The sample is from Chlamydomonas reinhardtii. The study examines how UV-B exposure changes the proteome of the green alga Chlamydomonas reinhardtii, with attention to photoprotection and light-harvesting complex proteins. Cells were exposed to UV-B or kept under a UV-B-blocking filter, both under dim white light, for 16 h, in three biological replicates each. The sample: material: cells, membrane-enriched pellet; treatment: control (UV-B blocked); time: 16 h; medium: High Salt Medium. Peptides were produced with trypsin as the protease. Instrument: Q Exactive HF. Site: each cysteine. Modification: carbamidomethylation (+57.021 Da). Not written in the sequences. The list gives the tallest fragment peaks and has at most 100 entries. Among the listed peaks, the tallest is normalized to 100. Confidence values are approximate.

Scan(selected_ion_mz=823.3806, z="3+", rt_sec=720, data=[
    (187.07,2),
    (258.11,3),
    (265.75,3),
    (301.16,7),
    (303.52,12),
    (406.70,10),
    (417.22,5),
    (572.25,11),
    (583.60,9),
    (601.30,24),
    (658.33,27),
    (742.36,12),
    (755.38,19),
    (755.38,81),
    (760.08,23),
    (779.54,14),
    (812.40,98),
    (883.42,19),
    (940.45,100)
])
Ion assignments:
  417.22 y5
  601.30 y7
  301.16 y7^2
  658.33 y8
  755.38 y9
  812.40 y10
  406.70 y10^2
  883.42 y11
  940.45 y12
  187.07 internal EG
  258.11 internal QE
Call: VKQEEGAEEGVEDGAGAGPGPSGAGGR
Certainty: fairly high
Modified residues: none
Elemental formula: C99H158N32O42
Backbone bonds with an ion: 7 of 26
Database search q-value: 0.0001
Neutral mass: 2467.120 Da
Order not fixed by the main ion series: V1-A15, P21-S22, G23-R27